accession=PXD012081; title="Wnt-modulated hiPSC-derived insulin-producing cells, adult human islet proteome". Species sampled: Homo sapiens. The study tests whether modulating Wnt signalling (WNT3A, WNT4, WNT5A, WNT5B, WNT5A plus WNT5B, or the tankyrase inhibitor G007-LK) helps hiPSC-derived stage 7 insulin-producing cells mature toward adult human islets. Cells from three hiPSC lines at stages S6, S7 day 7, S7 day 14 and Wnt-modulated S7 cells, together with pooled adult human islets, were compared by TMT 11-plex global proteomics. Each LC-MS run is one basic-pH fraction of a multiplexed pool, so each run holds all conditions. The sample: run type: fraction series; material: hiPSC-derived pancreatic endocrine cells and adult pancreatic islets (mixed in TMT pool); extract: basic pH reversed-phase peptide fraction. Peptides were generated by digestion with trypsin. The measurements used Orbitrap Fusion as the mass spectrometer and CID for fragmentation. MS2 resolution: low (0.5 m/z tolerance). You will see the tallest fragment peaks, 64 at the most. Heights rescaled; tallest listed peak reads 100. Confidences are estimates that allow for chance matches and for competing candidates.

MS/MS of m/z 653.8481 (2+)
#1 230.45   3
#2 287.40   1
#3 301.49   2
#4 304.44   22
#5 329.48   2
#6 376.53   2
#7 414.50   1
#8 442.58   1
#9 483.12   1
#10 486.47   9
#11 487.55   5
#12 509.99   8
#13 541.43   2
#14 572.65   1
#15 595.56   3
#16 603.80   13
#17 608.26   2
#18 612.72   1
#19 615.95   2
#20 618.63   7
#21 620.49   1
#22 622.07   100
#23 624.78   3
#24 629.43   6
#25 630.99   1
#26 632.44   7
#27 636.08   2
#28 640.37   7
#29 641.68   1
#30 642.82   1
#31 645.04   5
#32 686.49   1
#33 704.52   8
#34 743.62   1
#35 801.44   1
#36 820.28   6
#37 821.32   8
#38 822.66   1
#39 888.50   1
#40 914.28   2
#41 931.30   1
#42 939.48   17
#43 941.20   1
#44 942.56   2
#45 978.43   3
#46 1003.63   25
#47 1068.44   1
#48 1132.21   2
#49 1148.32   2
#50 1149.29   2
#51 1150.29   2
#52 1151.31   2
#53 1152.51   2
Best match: (tmt)-VIM(ox)DALDER [0.99]
Elemental formula: C52[13C]4H96N13[15N]O19S; Calculated mass: 1305.6801 Da; Precursor error: +1.2 ppm; Share of listed intensity explained: 24%; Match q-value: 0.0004; From protein: Tripartite motif-containing protein 29 (TRIM29, Q14134); Measured neutral mass: 1305.682 Da
Annotation:
ion	m/z
y2	304.44
y5	603.80
p-H2O^2+	645.04
b4	704.52
y8	978.43
b7	1003.63